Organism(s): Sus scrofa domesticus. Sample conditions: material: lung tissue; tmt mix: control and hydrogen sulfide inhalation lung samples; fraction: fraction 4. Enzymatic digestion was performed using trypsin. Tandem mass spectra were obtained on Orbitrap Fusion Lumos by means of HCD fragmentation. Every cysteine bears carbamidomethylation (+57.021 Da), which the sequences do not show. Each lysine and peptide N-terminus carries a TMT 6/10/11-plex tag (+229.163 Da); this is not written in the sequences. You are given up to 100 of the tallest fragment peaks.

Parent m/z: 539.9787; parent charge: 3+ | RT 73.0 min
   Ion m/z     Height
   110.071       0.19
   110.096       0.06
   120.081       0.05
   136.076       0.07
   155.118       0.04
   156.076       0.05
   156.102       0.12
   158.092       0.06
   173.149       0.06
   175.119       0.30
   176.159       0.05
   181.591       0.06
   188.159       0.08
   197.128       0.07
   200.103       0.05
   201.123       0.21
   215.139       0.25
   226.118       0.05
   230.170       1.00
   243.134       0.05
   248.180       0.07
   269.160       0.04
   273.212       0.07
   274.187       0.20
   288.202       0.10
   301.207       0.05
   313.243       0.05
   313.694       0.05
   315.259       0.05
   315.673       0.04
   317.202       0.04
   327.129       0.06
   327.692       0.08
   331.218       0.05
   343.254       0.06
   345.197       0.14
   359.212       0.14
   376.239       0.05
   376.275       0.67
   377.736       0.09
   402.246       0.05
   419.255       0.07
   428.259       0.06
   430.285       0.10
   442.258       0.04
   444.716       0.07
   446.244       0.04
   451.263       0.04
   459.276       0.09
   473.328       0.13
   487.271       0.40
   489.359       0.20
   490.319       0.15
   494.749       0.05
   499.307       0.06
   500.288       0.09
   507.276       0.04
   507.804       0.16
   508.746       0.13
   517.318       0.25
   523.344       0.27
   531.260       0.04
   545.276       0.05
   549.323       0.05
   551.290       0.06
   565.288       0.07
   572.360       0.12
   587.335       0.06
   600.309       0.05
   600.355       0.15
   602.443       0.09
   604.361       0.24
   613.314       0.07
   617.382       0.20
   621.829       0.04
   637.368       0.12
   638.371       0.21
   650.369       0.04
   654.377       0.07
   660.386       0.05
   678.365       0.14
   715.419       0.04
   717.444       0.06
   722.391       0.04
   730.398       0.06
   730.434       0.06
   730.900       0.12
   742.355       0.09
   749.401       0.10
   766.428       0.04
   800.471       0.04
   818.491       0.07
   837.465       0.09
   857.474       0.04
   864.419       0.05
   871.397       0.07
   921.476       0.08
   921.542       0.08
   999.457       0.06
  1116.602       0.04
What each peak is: 376.275 [y1+ +K], 489.359 [y2+ +I], 602.443 [y3+ +L], 637.368 [y8++], 345.197 [b1+ +D], 315.673 [b3++ +ER], 444.716 [b5++ +EE], 508.746 [b6++ +Q], 565.288 [b7++ +L], 621.829 [b8++ +I], 613.314 [b3-NH3+], 742.355 [b4-NH3+], 871.397 [b5-NH3+], 999.457 [b6-NH3+], 317.202 [a1+], 446.244 [a2+], 230.170 [tag ion]
Possible sequences:
* DEREEQLIK (prob. 0.99)
Chemical formula: C64[13C]8H122N16[15N]2O23
Theoretical neutral mass: 1616.9139 Da
Mass error: +0.2 ppm
Backbone bonds with an ion: 6 of 8
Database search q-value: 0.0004
Order not shown by the fragments: E2-R3